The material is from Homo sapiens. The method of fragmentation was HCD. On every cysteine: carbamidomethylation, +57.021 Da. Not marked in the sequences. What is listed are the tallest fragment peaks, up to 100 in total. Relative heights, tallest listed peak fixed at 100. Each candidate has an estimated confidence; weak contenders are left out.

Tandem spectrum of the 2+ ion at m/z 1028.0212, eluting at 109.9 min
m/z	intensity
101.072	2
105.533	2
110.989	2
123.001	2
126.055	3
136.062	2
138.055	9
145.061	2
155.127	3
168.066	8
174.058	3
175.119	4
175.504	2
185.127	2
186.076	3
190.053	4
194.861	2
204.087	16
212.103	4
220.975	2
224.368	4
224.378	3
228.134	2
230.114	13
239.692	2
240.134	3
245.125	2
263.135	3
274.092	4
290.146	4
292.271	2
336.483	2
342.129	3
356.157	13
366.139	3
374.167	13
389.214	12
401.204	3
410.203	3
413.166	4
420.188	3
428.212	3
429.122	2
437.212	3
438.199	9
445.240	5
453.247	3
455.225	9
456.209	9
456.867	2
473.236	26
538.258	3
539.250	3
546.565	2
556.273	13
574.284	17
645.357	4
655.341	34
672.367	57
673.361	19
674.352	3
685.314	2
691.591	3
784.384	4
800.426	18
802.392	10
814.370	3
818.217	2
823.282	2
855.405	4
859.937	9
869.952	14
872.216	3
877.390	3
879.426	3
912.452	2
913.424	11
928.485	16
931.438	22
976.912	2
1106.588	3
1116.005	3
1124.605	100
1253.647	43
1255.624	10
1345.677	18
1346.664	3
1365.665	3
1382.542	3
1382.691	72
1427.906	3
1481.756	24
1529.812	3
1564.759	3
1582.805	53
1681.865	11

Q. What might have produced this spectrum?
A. {"GSTQVTVEEPVQQPSVVDR": 0.99}

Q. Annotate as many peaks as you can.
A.
- 1124.605: y10
- 1382.691: y12
- 672.367: y6
- 1582.805: y14
- 1253.647: y11
- 655.341: b7-H2O
- 473.236: b5
- 1481.756: y13
- 931.438: b9
- 800.426: y7
- 574.284: b6
- 928.485: y8
- 230.114: TQ internal
- 556.273: b6-H2O
- 356.157: b4-H2O
- 374.167: b4
- 389.214: y3
- 913.424: b9-H2O
- 1681.865: y15
- 802.392: b8
- 1255.624: b12
- 455.225: b5-H2O
- 456.209: b5-NH3
- 445.240: a5
- 784.384: b8-H2O
- 290.146: y2
- 212.103: TQ-H2O internal
- 175.119: y1
- 1365.665: b13-H2O
- 453.247: PVQQ internal
- 401.204: SVVD internal
- 1106.588: y10-H2O
- 101.072: imm(Q)
- 145.061: b2
- 228.134: QV internal

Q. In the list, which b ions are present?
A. b2, b4, b5, b6, b8, b9 and b12.

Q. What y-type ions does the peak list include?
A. y1, y2, y3, y6, y7, y8, y10, y11, y12, y13, y14 and y15.

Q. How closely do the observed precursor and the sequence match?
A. Computed m/z 1028.0213, giving -0.1 ppm error.